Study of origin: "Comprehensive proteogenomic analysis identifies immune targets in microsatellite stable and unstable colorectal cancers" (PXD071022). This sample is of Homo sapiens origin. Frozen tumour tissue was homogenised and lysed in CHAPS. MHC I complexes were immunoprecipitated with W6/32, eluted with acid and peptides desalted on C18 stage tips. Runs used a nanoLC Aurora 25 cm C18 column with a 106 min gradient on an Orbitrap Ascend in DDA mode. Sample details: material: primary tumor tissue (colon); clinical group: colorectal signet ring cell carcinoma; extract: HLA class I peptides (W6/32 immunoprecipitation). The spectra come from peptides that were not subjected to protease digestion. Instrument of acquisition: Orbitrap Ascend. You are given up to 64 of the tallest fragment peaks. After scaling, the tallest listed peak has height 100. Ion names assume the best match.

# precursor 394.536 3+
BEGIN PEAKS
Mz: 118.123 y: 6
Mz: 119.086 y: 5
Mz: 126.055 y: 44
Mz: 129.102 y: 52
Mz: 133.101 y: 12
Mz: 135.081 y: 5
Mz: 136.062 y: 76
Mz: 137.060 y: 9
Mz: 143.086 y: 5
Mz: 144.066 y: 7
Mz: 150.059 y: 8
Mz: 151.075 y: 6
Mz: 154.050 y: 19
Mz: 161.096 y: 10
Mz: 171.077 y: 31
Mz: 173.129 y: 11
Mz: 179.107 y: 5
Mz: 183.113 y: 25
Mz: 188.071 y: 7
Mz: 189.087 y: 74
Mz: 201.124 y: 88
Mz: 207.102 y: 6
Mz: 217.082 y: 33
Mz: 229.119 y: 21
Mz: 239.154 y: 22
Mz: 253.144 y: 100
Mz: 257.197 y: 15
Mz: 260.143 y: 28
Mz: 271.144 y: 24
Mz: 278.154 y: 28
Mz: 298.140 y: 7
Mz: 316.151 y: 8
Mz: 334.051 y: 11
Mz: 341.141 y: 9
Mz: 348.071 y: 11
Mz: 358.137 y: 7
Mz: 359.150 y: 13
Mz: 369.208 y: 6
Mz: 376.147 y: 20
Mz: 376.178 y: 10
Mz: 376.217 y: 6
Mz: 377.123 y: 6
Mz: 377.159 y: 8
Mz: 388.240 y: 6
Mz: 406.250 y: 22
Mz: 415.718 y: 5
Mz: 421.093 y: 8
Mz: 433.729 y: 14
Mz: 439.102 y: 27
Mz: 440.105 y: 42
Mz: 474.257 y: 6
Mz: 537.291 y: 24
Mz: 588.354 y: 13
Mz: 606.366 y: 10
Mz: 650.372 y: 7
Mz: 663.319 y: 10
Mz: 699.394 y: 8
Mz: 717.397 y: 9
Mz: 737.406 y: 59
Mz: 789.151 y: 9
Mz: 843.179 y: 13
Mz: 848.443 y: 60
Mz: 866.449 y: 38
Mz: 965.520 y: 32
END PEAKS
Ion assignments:
  150.059 y1 +M
  278.154 y2 +K
  406.250 y3 +K
  537.291 y4 +M
  650.372 y5 +L
  737.406 y6 +S
  369.208 y6²⁺
  866.449 y7 +E
  433.729 y7²⁺
  965.520 y8 +V
  217.082 b2 +SE
  316.151 b3 +V
  260.143 y2-H2O
  388.240 y3-H2O
  848.443 y7-H2O
  474.257 y8-H2O²⁺
  298.140 b3-H2O
  189.087 a2
Rank 1: SEVESLMKKM - 99%
PTMs: none
Calculated monoisotopic mass: 1180.5832 Da
Intensity explained: 35%
Bond coverage: 8 of 9
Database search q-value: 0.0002
Observed mass: 1180.586 Da